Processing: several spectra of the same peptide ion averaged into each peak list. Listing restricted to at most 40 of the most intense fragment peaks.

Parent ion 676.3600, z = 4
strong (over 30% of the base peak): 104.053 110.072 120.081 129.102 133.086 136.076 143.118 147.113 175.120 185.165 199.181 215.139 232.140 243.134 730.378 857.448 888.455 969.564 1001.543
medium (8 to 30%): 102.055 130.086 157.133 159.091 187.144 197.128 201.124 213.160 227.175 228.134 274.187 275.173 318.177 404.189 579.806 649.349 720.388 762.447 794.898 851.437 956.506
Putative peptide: KVINDNFGIIEGLMTTVHATTATQK, 90%
PTMs: none
Elemental formula: C118H196N32O38S
Intensity explained: 48%
Organism: Escherichia coli
Stretches of unproven order: K1-G8, G12-M14, T20-T23
Ions assigned: 102.055 [immonium E] | 104.053 [immonium M] | 110.072 [immonium H] | 120.081 [immonium F] | 129.102 [y1-H2O] | 130.086 [y1-NH3] | 147.113 [y1] | 275.173 [y2] | 318.177 [int. FGI] | 579.806 [y11²⁺] | 649.349 [y6] | 720.388 [y7] | 730.378 [y14²⁺] | 794.898 [y15²⁺] | 851.437 [y16²⁺] | 857.448 [y8] | 888.455 [b8] | 956.506 [y9] | 1001.543 [b9]

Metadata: Taxonomy: Escherichia coli. Fragmentation | HCD.